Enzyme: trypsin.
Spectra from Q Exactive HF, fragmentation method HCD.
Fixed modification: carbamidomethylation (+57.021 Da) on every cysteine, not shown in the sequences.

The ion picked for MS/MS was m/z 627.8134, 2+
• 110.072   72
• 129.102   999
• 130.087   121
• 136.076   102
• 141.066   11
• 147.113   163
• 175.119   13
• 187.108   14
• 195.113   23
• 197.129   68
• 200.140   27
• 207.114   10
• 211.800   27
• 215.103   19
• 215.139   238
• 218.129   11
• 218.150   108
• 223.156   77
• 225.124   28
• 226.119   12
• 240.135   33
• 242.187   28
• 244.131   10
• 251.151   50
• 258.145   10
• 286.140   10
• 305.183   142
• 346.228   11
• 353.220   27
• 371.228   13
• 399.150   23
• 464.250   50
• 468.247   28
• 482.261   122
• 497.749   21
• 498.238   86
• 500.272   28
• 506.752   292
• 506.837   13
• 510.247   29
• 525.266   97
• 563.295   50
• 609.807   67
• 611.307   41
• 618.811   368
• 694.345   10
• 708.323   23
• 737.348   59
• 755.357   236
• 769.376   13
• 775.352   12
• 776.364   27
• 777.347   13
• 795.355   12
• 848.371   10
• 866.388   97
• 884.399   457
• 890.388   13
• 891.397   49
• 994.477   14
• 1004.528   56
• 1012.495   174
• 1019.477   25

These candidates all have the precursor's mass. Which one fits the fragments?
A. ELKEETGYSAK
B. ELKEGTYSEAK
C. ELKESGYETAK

Result: A, ELKEETGYSAK.

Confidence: high
Identified fragments:
y1-H2O 129.102
y1-NH3 130.087
imm(Y) 136.076
y1 147.113
y2-H2O 200.140
a2 215.139
y2 218.150
b2-H2O 225.124
internal KE-H2O 240.135
internal LK 242.187
internal KE 258.145
y3 305.183
b3-H2O 353.220
b3 371.228
y4 468.247
b4-H2O 482.261
y9-H2O 2+ 497.749
y9-NH3 2+ 498.238
b4 500.272
y9 2+ 506.752
y5 525.266
y10 2+ 563.295
b5-H2O 611.307
prec-H2O 2+ 618.811
y7-H2O 737.348
y7 755.357
b7-H2O 769.376
y8-H2O 866.388
y8 884.399
y9-H2O 994.477
y9 1012.495
b9-H2O 1019.477